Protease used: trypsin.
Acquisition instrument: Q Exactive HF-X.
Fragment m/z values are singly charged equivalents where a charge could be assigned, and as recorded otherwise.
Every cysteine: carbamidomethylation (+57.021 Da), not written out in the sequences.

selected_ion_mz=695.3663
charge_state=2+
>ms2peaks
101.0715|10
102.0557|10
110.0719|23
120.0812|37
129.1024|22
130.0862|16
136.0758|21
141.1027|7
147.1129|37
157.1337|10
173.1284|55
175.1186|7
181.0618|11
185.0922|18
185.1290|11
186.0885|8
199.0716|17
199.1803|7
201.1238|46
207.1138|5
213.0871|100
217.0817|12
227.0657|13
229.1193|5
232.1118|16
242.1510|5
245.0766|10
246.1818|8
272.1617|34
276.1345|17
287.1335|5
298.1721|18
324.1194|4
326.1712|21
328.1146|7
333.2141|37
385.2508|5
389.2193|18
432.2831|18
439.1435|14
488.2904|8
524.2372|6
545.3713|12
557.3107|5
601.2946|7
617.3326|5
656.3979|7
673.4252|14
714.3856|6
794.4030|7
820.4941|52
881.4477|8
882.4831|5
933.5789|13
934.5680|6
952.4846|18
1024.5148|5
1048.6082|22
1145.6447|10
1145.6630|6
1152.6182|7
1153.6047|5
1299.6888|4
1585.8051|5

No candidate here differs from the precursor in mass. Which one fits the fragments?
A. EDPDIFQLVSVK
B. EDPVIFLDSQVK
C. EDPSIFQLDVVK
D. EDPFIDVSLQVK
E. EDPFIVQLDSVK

Candidate A: EDPDIFQLVSVK. Count the b and y ions that match: 11 for A, 5 for B, 5 for C, 6 for D and 6 for E.

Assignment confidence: firm, 99%
Peaks accounted for:
- y7, 820.4941
- y3, 333.2141
- y1, 147.1129
- F immonium, 120.0812
- y1-H2O, 129.1024
- y9, 1048.6082
- int PDI, 326.1712
- int IFQ, 389.2193
- y4, 432.2831
- y1-NH3, 130.0862
- b4-H2O, 439.1435
- y6, 673.4252
- y8, 933.5789
- b2-H2O, 227.0657
- y5, 545.3713
- a2, 217.0817
- b2, 245.0766
- a1, 102.0557
- Q immonium, 101.0715
- y2, 246.1818
- int FQLV, 488.2904
- y6-NH3, 656.3979
- int DPD, 328.1146
- int PDIFQL, 714.3856
- y10, 1145.6630
- b3-H2O, 324.1194